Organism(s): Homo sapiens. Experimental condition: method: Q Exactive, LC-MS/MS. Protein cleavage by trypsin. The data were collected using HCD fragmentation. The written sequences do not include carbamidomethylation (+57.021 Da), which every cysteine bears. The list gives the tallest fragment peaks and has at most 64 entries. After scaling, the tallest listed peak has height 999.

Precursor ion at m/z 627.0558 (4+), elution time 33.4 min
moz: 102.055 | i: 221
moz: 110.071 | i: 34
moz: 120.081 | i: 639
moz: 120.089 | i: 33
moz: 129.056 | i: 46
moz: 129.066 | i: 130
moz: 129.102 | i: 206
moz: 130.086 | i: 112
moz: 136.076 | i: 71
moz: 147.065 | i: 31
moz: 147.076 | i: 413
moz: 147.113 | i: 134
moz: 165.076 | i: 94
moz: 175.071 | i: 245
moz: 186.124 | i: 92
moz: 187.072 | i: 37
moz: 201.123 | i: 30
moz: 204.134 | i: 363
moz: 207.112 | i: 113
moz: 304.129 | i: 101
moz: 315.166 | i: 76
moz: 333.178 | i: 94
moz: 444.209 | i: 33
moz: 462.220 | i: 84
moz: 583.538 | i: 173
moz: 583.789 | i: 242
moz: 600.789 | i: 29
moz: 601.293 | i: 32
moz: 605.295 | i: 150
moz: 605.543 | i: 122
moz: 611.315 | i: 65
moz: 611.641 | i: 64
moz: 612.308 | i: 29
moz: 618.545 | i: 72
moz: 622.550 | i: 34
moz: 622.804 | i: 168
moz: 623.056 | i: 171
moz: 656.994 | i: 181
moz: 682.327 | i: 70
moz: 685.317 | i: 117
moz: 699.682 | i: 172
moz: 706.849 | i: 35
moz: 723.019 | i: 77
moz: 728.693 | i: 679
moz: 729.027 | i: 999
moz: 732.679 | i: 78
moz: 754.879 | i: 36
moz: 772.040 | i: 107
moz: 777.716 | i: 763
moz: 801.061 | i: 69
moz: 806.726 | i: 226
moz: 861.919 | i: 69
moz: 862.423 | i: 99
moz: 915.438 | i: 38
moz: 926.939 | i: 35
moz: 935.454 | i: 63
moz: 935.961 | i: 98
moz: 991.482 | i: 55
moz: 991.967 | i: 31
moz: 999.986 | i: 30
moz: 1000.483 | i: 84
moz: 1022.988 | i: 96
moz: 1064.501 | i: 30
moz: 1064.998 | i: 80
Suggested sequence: SSFSQHARTSGRVAVEEVDEEGK
Probability correct: 0.99
Modified residues: none; Elemental formula: C103H165N33O40; Theoretical neutral mass: 2504.1892 Da; Error: +2.0 ppm; Matched intensity: 76%; Bond coverage: 10 of 22; Protein match: Prelamin-A/C (LMNA, P02545); Location: 428-450; Organism: Homo sapiens; Observed mass: 2504.194 Da; Stretches of unproven order: A7-D19
Fragment ions:
729.027: y20^3 iso1
777.716: y21^3
728.693: y20^3
120.081: immonium F
147.076: a2
204.134: y2
175.071: b2
583.789: y21^4 iso1
806.726: y22^3
102.055: immonium E
129.102: y1-18
656.994: y18^3
583.538: y21^4
699.682: y19^3
623.056: precursor-17^4 iso1
622.804: precursor-17^4
605.295: y22^4
147.113: y1
605.543: y22^4 iso1
130.086: y1-17
304.129: b3-18
333.178: y3
186.124: y2-18
462.220: y4
315.166: y3-18
611.315: y17^3
187.072: int. EG
110.071: immonium H
622.550: precursor-18^4
444.209: y4-18